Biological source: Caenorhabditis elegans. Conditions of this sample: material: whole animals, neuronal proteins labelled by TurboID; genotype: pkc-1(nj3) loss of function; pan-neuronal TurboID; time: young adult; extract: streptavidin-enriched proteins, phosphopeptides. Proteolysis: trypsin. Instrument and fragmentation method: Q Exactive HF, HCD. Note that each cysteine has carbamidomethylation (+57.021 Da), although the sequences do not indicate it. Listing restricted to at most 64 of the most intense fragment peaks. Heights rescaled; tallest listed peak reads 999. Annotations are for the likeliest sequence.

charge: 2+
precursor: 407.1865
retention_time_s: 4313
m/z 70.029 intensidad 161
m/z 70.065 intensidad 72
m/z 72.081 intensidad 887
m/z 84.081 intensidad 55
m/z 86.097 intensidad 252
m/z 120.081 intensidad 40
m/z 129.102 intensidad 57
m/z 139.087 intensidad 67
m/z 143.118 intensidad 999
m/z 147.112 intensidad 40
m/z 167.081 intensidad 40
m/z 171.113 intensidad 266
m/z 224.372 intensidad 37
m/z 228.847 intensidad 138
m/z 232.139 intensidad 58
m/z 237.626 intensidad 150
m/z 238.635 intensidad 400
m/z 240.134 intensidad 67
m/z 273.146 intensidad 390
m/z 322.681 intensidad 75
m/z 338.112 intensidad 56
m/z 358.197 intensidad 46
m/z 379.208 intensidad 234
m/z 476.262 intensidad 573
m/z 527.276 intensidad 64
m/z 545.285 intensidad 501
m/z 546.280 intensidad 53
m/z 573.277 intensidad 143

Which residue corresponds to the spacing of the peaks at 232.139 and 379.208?
They sit 147.069 apart, and that matches phenylalanine (F) (residue mass 147.068).

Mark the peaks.
y2 +GR 232.14; y3 +F 379.21; y4 +P 476.26; y4++ 238.64; b2 +AV 171.11; b3 +S[Phospho] 338.11; y5-H3PO4 545.29; y5-H3PO4++ 273.15; y6-H3PO4++ 322.68; b3-H3PO4 240.13; a2 143.12; parent-H3PO4++ 358.20; P immonium 70.07; V immonium 72.08; F immonium 120.08

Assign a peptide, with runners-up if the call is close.
- AVS[Phospho]PFGR - 99%

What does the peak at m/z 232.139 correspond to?
The ion y2 gives the peak at m/z 232.139; it corresponds to the last 2 residues (GR), charge 1+.

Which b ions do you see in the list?
b2 and b3.

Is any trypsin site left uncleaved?
No site was missed.